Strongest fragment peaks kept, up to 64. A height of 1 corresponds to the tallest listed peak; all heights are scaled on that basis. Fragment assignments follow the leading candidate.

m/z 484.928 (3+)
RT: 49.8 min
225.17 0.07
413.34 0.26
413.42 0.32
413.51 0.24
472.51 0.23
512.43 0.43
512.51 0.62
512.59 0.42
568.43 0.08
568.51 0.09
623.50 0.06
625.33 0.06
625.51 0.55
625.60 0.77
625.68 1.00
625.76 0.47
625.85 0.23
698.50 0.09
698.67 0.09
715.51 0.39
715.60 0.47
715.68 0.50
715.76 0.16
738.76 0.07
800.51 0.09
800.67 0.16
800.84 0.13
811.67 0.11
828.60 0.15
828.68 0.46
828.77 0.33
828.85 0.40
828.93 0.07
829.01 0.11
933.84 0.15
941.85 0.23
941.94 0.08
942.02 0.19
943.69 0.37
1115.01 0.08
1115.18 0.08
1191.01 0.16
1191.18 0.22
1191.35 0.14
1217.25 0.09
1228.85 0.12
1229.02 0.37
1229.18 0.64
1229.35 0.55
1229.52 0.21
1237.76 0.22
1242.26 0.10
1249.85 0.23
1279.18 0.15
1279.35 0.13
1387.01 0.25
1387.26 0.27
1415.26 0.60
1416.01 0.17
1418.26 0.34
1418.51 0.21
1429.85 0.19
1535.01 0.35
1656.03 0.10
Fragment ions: b2 (225.17); y3 (413.42); y4 (512.51); b5 (568.51); y5 (625.68); b6 (715.68); y6 (738.76); b7-NH3 (811.67); b7 (828.68); b8 (941.85); y9 (1115.01); y10 (1229.02)
Match: SHNTQFIIVTHR, probability 0.65 or something else, probability 0.35
Measured neutral mass: 1451.762 Da

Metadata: Species listed for the study: Mycoplasmoides genitalium G37 and Mycoplasma mycoides subsp. capri str. GM12. Recorded for this sample: strain: JCVI-Syn3A; material: membrane-enriched cell fraction; genotype: synthetic minimal genome; medium: SP4 medium with 3 mg/mL maltose; time: stationary phase; extract: trypsin/Lys-C digest, C18 cleanup. The proteins underwent trypsin digestion. MS used: LTQ Orbitrap Velos Pro. MS2 resolution: low (0.5 m/z tolerance).